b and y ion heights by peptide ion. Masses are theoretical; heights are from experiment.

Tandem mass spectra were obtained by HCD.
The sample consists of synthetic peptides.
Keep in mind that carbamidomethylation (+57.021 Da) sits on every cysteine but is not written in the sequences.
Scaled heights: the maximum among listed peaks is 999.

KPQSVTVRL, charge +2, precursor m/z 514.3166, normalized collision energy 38
132.1019, 8 "y1"
226.1550, 94 "b2"
288.2030, 31 "y2"
354.2136, 33 "b3"
387.2714, 32 "y3"
448.7693, 78 "b8^2"
450.2691, 246 "y8^2"
488.3191, 138 "y4"
540.3140, 14 "b5"
587.3875, 118 "y5"
641.3617, 9 "b6"
674.4196, 644 "y6"
740.4301, 17 "b7"
802.4781, 538 "y7"
899.5309, 999 "y8"

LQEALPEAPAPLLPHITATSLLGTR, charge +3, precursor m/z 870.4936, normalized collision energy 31
175.1190, 59 "y1"
242.1499, 79 "b2"
333.1881, 26 "y3"
371.1925, 164 "b3"
442.2296, 225 "b4"
446.2722, 25 "y4"
555.3137, 87 "b5"
585.3355, 28 "y11^2"
633.8619, 123 "y12^2"
690.4039, 53 "y13^2"
747.4359, 26 "y7"
781.4091, 20 "b7"
789.4379, 110 "b15^2"
795.4723, 264 "y15^2"
818.4730, 32 "y8"
879.5173, 394 "y17^2"
915.0358, 168 "y18^2"
919.5208, 114 "y9"
979.5571, 23 "y19^2"
1028.0835, 999 "y20^2"
1032.6047, 47 "y10"
1084.6255, 53 "y21^2"
1120.1440, 45 "y22^2"
1169.6637, 46 "y11"
1266.7164, 597 "y12"
1379.8005, 61 "y13"
1589.9374, 120 "y15"
1758.0272, 29 "y17"

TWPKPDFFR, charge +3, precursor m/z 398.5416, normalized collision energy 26
175.1190, 16 "y1"
288.1343, 131 "b2"
322.1874, 10 "y2"
341.1714, 61 "y5^2"
405.2189, 75 "y6^2"
453.7452, 190 "y7^2"
469.2558, 101 "y3"
546.7849, 26 "y8^2"
584.2827, 26 "y4"
681.3355, 999 "y5"
809.4304, 36 "y6"
906.4832, 9 "y7"

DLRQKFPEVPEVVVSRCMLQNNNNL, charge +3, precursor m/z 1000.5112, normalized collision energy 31
132.1019, 201 "y1"
229.1183, 465 "b2"
246.1448, 474 "y2"
385.2194, 282 "b3"
507.7720, 247 "b8^2"
557.3062, 983 "b9^2"
588.2736, 211 "y5"
641.3729, 258 "b5"
670.3539, 883 "b11^2"
719.8881, 741 "b12^2"
769.4223, 826 "b13^2"
788.4413, 708 "b6"
818.9565, 310 "b14^2"
885.4941, 352 "b7"
940.5231, 363 "b16^2"
1014.5367, 599 "b8"
1086.0586, 466 "b18^2"
1113.6051, 999 "b9"
1142.6007, 852 "b19^2"
1206.6300, 653 "b20^2"

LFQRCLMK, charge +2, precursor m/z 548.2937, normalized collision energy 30
147.1128, 999 "y1"
261.1598, 198 "b2"
278.1533, 440 "y2"
353.1787, 125 "b5^2"
391.2374, 49 "y3"
409.7207, 173 "b6^2"
418.2175, 174 "y6^2"
491.7517, 875 "y7^2"
545.3195, 43 "b4"
551.2680, 47 "y4"
705.3501, 302 "b5"
707.3691, 213 "y5"
818.4341, 938 "b6"
835.4277, 613 "y6"
949.4747, 993 "b7"
982.4961, 245 "y7"

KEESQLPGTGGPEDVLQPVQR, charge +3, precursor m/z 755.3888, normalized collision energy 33
175.1190, 100 "y1"
250.1530, 59 "y4^2"
258.1448, 24 "b2"
303.1775, 71 "y2"
387.1874, 43 "b3"
402.2459, 35 "y3"
474.2195, 13 "b4"
499.2987, 999 "y4"
542.7671, 12 "b11^2"
590.8196, 67 "y10^2"
602.2780, 70 "b5"
619.3304, 14 "y11^2"
627.3573, 410 "y5"
713.3282, 39 "b14^2"
715.3621, 435 "b6"
740.4413, 527 "y6"
762.8625, 19 "b15^2"
775.4021, 207 "y15^2"
812.4149, 22 "b7"
839.5098, 144 "y7"
869.4363, 31 "b8"
954.5367, 175 "y8"
970.4840, 43 "b9"
1027.5055, 41 "b10"
1068.5320, 11 "y20^2"
1083.5793, 72 "y9"
1084.5270, 108 "b11"
1180.6321, 86 "y10"
1237.6536, 34 "y11"
1294.6750, 40 "y12"
1425.6492, 40 "b14"
1452.7441, 17 "y14"
1524.7177, 23 "b15"

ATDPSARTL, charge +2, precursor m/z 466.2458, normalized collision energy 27
132.1019, 25 "y1"
173.0921, 157 "b2"
233.1496, 13 "y2"
274.1635, 12 "y5^2"
288.1190, 66 "b3"
322.6899, 579 "y6^2"
380.2034, 163 "y7^2"
389.2507, 18 "y3"
430.7273, 11 "y8^2"
460.2878, 43 "y4"
547.3198, 164 "y5"
644.3726, 999 "y6"
759.3995, 365 "y7"
860.4472, 18 "y8"